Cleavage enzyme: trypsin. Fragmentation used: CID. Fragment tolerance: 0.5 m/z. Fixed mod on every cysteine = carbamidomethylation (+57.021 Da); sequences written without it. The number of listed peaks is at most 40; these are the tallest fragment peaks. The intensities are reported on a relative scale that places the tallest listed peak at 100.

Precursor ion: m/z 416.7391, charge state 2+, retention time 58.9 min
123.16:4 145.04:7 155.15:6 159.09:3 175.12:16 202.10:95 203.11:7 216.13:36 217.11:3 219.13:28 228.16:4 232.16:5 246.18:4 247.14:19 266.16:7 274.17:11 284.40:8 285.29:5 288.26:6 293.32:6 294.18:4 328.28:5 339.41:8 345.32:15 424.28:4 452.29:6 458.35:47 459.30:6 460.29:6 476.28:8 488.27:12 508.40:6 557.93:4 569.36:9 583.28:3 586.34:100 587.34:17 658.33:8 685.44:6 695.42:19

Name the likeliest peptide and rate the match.
M(ox)VQIGIR (99%)

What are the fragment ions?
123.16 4 unassigned
145.04 7 unassigned
155.15 6 unassigned
159.09 3 unassigned
175.12 16 y1
202.10 95 unassigned
203.11 7 unassigned
216.13 36 unassigned
217.11 3 unassigned
219.13 28 a2
228.16 4 unassigned
232.16 5 unassigned
246.18 4 unassigned
247.14 19 b2
266.16 7 unassigned
274.17 11 unassigned
284.40 8 unassigned
285.29 5 unassigned
288.26 6 y2
293.32 6 unassigned
294.18 4 unassigned
328.28 5 y3-NH3
339.41 8 unassigned
345.32 15 y3
424.28 4 unassigned
452.29 6 unassigned
458.35 47 y4
459.30 6 y4 13C
460.29 6 a4
476.28 8 unassigned
488.27 12 b4
508.40 6 unassigned
557.93 4 unassigned
569.36 9 y5-NH3
583.28 3 unassigned
586.34 100 y5
587.34 17 y5 13C
658.33 8 b6
685.44 6 y6
695.42 19 unassigned

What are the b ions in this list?
b2, b4 and b6.

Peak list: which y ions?
y1, y2, y3, y4, y5 and y6.

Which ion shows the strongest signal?
m/z 586.34: y5, the last 5 residues (QIGIR), charge 1+.

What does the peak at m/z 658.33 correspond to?
What appears at m/z 658.33 is b6, namely the first 6 residues (MVQIGI), charge 1+.